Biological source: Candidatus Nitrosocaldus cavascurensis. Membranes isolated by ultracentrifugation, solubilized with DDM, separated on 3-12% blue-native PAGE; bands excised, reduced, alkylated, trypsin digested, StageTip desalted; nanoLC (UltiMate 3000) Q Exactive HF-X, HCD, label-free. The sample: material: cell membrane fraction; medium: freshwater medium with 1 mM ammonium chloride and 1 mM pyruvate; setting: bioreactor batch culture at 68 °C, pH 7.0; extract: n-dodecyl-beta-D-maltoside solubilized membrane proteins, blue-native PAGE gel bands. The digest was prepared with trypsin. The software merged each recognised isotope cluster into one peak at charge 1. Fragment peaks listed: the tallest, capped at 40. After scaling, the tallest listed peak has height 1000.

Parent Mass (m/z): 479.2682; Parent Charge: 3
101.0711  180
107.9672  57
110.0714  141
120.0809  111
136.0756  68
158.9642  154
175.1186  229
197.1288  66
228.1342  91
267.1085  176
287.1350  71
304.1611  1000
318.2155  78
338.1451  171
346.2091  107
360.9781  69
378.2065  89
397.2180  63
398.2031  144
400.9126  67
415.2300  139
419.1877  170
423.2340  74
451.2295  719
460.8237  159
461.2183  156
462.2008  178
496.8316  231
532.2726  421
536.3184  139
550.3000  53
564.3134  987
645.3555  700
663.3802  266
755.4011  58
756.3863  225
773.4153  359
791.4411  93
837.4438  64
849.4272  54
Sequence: HEALIVQLLDER, 99%
Modified residues: none
Molecular formula: C63H106N18O20
Monoisotopic mass: 1434.7831 Da
Matched intensity: 76%
Cleavages seen: 10 of 11
Taxon: Candidatus Nitrosocaldus
Order not fixed by the main ion series: H1-E2
Marked peaks: imm. Q (101.0711); imm. H (110.0714); y1 (175.1186); internal VQ (228.1342); b2 (267.1085); y2-NH3 (287.1350); y2 (304.1611); b3 (338.1451); y6-H2O 2+ (378.2065); y3 (419.1877); a4 (423.2340); b4 (451.2295); y4 (532.2726); a5 (536.3184); b5 (564.3134); y5 (645.3555); b6 (663.3802); y6-H2O (755.4011); y6-NH3 (756.3863); y6 (773.4153); b7 (791.4411)